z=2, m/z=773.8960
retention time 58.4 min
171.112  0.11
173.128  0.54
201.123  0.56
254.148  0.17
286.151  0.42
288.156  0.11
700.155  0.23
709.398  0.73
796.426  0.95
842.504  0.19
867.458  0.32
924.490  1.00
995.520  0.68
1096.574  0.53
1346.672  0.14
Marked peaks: 709.398 y7 | 796.426 y8 | 924.490 y10 | 995.520 y11 | 1096.574 y12 | 1346.672 y14 | 201.123 b2 | 288.156 b3 | 173.128 a2 | 254.148 internal-PVG
Best hit: TVSYTAGASPSPVGPR (secure, 99%)
Mods: none | Molecular formula: C67H107N19O23 | Mass error: -0.8 ppm | Share of listed intensity explained: 81% | Organism: Chlamydomonas reinhardtii

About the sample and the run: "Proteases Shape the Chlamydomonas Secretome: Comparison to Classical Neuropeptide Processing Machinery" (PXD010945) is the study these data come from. Source species: Chlamydomonas reinhardtii. Sample details: material: soluble secretome of mating gametes; extract: SDS-PAGE gel slice, tryptic digest. Cleavage enzyme: trypsin. Spectrometer: Orbitrap Fusion.